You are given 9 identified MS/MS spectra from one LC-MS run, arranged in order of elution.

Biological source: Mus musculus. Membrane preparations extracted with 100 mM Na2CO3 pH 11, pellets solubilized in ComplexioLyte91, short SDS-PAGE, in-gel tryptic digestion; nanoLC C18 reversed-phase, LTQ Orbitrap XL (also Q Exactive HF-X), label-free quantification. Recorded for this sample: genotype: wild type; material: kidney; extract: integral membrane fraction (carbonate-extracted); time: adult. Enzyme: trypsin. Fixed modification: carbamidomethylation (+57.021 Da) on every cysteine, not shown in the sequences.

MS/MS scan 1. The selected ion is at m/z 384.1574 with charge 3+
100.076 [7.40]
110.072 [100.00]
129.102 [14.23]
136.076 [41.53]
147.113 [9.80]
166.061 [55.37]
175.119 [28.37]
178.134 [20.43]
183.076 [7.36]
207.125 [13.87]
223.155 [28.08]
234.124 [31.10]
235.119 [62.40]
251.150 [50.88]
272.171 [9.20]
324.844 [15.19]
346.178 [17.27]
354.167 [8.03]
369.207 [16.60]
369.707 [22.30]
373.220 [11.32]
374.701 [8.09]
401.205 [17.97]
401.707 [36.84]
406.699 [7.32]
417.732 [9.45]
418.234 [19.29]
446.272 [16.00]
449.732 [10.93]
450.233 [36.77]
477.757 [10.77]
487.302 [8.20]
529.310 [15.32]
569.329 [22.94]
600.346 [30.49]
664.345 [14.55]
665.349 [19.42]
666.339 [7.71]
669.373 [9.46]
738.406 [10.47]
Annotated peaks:
- 175.119: y1
- 272.171: y2
- 373.220: y3
- 110.072: H immonium
- 136.076: Y immonium
Sequence: HCDDSYTPR
Chance of being right: 90%
Alternative assignments: none in contention

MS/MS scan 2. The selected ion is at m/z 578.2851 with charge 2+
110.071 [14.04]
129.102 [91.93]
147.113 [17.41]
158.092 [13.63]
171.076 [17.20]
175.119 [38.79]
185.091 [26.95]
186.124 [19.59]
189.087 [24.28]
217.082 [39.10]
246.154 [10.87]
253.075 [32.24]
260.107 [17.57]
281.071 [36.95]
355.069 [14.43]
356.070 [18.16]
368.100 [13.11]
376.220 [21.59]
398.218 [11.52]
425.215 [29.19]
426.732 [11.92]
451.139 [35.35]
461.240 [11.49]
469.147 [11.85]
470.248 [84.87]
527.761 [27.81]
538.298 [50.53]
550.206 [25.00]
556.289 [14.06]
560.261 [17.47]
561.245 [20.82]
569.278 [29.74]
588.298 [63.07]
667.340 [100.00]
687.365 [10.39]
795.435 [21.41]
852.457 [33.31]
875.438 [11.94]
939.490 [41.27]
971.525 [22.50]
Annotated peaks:
- 175.119: y1
- 425.215: y3
- 538.298: y4
- 667.340: y5
- 795.435: y6
- 398.218: y6^2
- 852.457: y7
- 426.732: y7^2
- 939.490: y8
- 470.248: y8^2
- 527.761: y9^2
- 217.082: b2
- 158.092: y1-NH3
- 461.240: y8-H2O^2
- 189.087: a2
- 569.278: p-H2O^2
- 186.124: GK internal
Sequence: TDSGKEISYR
Chance of being right: 99%
Alternative assignments: none in contention

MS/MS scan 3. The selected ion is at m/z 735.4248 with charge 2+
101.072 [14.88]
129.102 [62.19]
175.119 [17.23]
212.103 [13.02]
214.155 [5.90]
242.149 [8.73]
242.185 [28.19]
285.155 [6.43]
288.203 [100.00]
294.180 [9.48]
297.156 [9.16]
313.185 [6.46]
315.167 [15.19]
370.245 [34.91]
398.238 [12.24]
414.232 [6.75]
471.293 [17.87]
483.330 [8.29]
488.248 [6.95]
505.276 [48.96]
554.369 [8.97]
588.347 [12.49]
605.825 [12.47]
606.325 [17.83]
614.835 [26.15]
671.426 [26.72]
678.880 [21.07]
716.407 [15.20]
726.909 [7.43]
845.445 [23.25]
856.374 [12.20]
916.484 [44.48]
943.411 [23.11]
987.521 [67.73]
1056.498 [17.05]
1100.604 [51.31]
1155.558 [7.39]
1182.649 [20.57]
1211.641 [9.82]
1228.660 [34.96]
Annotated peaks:
- 175.119: y1
- 288.203: y2
- 588.347: y5
- 716.407: y6
- 845.445: y7
- 916.484: y8
- 987.521: y9
- 1100.604: y10
- 1228.660: y11
- 614.835: y11^2
- 678.880: y12^2
- 242.185: b2
- 370.245: b3
- 483.330: b4
- 554.369: b5
- 1182.649: b11
- 1211.641: y11-NH3
- 605.825: y11-H2O^2
- 606.325: y11-NH3^2
- 726.909: p-NH3^2
- 214.155: QL-CO internal
- 242.149: QL internal
- 313.185: QLA internal
- 101.072: Q immonium
Sequence: LKQLAAEQGKDIR
Chance of being right: 99%
Alternative assignments: none in contention
Apparently also in the isolation window: VSQVLSGPESDHSK, charge 2, m/z 735.36; its peaks: b3 315.167, b4 414.232, y8 856.374, y9 943.411, y10 1056.498, y11 1155.558

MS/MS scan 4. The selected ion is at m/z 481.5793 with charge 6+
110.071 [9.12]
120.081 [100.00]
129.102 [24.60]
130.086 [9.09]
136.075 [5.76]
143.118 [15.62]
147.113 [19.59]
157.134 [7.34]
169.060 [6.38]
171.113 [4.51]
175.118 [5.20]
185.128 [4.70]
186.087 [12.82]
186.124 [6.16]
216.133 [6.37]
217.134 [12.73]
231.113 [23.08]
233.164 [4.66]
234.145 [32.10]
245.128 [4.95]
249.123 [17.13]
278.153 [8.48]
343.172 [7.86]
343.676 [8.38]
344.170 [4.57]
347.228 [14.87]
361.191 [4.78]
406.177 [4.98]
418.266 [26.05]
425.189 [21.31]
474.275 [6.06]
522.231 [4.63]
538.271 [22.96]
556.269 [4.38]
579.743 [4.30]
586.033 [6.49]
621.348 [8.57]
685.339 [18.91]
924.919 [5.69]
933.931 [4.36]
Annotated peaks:
- 147.113: y1
- 234.145: y2
- 347.228: y3
- 418.266: y4
- 186.087: b2
- 344.170: b6^2
- 924.919: b16^2
- 129.102: y1-H2O
- 130.086: y1-NH3
- 216.133: y2-H2O
- 169.060: b2-NH3
- 143.118: VA-CO internal
- 157.134: AL-CO internal
- 171.113: VA internal
- 185.128: AL internal
- 217.134: FP-CO internal
- 245.128: FP internal
- 110.071: H immonium
- 120.081: F immonium
Sequence: GQLHHNTGEETRLEMDKFPFVALSK
Chance of being right: 90%
Alternative assignments: none in contention

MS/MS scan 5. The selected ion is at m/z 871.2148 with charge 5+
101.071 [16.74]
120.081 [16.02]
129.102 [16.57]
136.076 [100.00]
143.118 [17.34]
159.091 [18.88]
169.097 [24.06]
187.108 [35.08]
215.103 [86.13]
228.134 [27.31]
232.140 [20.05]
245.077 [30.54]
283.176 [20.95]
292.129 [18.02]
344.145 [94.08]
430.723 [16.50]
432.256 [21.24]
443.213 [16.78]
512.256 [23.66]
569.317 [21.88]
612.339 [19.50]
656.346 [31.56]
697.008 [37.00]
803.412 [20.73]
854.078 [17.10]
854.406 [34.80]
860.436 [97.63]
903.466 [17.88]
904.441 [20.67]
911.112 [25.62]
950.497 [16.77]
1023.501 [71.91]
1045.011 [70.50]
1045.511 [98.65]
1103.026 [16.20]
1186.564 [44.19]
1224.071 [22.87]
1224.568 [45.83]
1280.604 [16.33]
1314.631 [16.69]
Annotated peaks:
- 232.140: y2
- 432.256: y4
- 569.317: y5
- 656.346: y6
- 803.412: y7
- 860.436: y8
- 430.723: y8^2
- 1023.501: y9
- 512.256: y9^2
- 1186.564: y10
- 1314.631: y11
- 1045.011: y18^2
- 697.008: y18^3
- 1224.071: y21^2
- 1280.604: y22^2
- 854.078: y22^3
- 215.103: b2
- 344.145: b3
- 443.213: b4
- 187.108: a2
- 228.134: NL internal
- 245.077: DE internal
- 283.176: PGK internal
- 292.129: YQ internal
- 612.339: PGKSEI internal
- 101.071: Q immonium
- 120.081: F immonium
- 136.076: Y immonium
- 159.091: W immonium
- 854.406: y22^3 iso1
- 1045.511: y18^2 iso1
- 1224.568: y21^2 iso1
Sequence: VDEVNWSHWNQNLGIINEDPGKSEIYQYYGFSHTVGR
Chance of being right: 90%
Alternative assignments: none in contention

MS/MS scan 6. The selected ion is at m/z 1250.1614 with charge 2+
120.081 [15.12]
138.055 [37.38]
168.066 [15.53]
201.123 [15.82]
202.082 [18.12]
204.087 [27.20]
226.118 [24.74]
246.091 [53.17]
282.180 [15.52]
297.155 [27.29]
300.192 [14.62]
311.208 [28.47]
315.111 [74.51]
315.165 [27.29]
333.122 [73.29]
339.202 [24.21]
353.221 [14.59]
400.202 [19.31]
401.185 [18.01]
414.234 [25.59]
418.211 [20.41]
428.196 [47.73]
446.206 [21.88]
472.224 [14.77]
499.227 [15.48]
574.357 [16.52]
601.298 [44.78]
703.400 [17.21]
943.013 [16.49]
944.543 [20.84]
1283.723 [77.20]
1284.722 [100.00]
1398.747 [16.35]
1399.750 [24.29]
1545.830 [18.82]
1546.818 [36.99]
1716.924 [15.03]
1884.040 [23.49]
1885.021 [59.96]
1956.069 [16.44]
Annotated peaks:
- 574.357: y5
- 703.400: y6
- 944.543: y8
- 1283.723: y11
- 1398.747: y12
- 1545.830: y13
- 246.091: b2
- 333.122: b3
- 446.206: b4
- 315.111: b3-H2O
- 428.196: b4-H2O
- 418.211: a4
- 226.118: PAG internal
- 282.180: SIV-H2O internal
- 297.155: APAG internal
- 300.192: SIV internal
- 315.165: NSI internal
- 339.202: VAPA internal
- 414.234: NSIV internal
- 601.298: PAGIFD internal
- 120.081: F immonium
- 1284.722: y11 iso1
- 1399.750: y12 iso1
Sequence: MNSIVAPAGIFDPLELQELNSLK
Chance of being right: 90%
Alternative assignments: none in contention

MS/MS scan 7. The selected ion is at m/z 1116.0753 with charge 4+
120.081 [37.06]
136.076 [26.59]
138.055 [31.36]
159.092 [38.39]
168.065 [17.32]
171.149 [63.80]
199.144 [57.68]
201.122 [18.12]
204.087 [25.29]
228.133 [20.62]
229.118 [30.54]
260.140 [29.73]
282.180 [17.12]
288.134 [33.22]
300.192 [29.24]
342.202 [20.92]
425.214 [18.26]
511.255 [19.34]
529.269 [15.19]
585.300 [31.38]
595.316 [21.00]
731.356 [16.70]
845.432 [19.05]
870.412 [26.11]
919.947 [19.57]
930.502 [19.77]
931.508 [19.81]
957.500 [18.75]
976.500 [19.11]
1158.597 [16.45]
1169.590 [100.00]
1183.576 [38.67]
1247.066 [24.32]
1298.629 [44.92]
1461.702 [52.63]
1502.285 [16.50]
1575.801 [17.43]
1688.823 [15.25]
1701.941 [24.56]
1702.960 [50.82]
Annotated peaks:
- 425.214: y3
- 595.316: y5
- 957.500: y8
- 1169.590: y10
- 585.300: y10^2
- 1298.629: y11
- 1461.702: y12
- 731.356: y12^2
- 1688.823: y14
- 199.144: b2
- 300.192: b3
- 282.180: b3-H2O
- 919.947: b15-NH3^2
- 976.500: b16-NH3^2
- 171.149: a2
- 201.122: VT internal
- 228.133: LN internal
- 260.140: TW-CO internal
- 288.134: TW internal
- 120.081: F immonium
- 136.076: Y immonium
- 159.092: W immonium
Sequence: VVTWTEQFPYAHPLWLGQFIVFLNIYEPDYAKAVYSR
Chance of being right: 90%
Alternative assignments: none in contention

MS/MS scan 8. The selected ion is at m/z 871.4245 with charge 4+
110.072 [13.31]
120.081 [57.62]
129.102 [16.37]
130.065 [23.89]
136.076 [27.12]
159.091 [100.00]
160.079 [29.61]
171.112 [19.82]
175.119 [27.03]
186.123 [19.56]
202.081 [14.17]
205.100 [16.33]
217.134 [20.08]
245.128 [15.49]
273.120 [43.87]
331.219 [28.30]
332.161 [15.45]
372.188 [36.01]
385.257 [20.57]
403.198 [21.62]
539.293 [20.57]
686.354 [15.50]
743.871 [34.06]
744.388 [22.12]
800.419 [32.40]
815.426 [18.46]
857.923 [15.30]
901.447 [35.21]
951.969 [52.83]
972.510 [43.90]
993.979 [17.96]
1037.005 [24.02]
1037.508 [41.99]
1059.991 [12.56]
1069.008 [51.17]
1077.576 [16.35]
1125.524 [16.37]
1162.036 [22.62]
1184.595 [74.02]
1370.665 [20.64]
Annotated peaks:
- 175.119: y1
- 331.219: y2
- 1077.576: y9
- 539.293: y9^2
- 743.871: y12^2
- 800.419: y13^2
- 857.923: y14^2
- 901.447: y15^2
- 951.969: y16^2
- 1069.008: y18^2
- 1162.036: y19^2
- 686.354: y6-NH3
- 1037.005: y18-CH4SO^2
- 1059.991: y18-H2O^2
- 205.100: a2
- 171.112: IG internal
- 217.134: PF-CO internal
- 245.128: PF internal
- 332.161: PFS internal
- 403.198: PFSA internal
- 120.081: F immonium
- 159.091: W immonium
- 1037.508: y18-CH4SO^2 iso1
Sequence: MTPFSAIGLELWSM[+15.9949]TSDIFFDNFIISGDRR
Chance of being right: 90%
Alternative assignments: none in contention

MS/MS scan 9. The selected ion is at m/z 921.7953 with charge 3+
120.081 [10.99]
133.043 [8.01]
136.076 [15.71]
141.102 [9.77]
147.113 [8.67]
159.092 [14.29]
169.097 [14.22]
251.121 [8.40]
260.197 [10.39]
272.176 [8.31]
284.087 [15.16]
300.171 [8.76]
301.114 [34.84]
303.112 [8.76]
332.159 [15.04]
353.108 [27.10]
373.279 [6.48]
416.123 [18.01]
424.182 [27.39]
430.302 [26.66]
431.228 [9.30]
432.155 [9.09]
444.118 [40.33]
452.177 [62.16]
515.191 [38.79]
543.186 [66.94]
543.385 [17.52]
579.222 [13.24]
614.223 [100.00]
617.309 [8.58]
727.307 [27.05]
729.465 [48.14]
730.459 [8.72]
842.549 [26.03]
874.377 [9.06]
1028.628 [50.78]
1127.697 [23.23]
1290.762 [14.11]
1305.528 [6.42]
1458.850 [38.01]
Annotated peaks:
- 147.113: y1
- 260.197: y2
- 373.279: y3
- 430.302: y4
- 543.385: y5
- 729.465: y6
- 842.549: y7
- 1028.628: y8
- 1127.697: y9
- 1290.762: y10
- 1458.850: y12
- 284.087: b3
- 444.118: b4
- 543.186: b5
- 614.223: b6
- 727.307: b7
- 874.377: b8
- 1305.528: b12
- 416.123: a4
- 515.191: a5
- 141.102: PA-CO internal
- 169.097: PA internal
- 272.176: WI-CO internal
- 300.171: WI internal
- 301.114: GNE internal
- 303.112: MGN internal
- 332.159: PAY internal
- 431.228: PAYV internal
- 432.155: GDCV internal
- 617.309: PAYVW internal
- 120.081: F immonium
- 133.043: C(cam) immonium
- 136.076: Y immonium
- 159.092: W immonium
Sequence: [-17.0265]-QGDCVALFMGNEPAYVWIWLGLLK
Chance of being right: 99%
Alternative assignments: none in contention